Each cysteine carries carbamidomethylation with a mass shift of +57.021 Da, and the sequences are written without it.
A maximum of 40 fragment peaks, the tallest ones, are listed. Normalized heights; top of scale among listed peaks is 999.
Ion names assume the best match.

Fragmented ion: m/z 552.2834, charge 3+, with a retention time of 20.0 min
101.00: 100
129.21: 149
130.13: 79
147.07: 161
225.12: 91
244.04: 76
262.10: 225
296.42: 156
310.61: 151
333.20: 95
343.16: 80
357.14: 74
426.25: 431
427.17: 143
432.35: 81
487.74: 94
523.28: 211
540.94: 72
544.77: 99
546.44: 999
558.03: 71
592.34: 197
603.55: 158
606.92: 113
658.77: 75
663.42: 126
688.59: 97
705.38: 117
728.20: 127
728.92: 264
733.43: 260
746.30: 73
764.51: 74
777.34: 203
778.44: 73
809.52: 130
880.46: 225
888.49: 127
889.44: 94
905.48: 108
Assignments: 546.44 prec-H2O+++, 426.25 b4-NH3, 262.10 y2, 523.28 b5-NH3 or b10-H2O++, 777.34 y7, 592.34 y5, 147.07 y1, 603.55 b11-H2O++, 129.21 y1-H2O, 427.17 b4-NH3 M+1, 728.20 y13++, 663.42 y6, 606.92 y11++, 905.48 y8, 101.00 a1, 688.59 b13-H2O++, 333.20 y3, 487.74 b9-H2O++, 432.35 y4, 244.04 y2-H2O, 778.44 y7 M+1
Top candidate: QASRPPIQNACVADK (confident, 99%)
Modifications: only the fixed ones
Formula: C68H115N23O23S
Error: +1.6 ppm
Explained intensity: 63%
Source protein: Ribosomal RNA processing protein 36 homolog (RRP36, Q96EU6)
Protein positions: 77-91
Observed mass: 1653.828 Da

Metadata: The sample was obtained from Homo sapiens. Protease: trypsin. The spectra come from Orbitrap Eclipse, and fragmentation was by HCD. Fragment masses are of low resolution, good to about 0.5 m/z.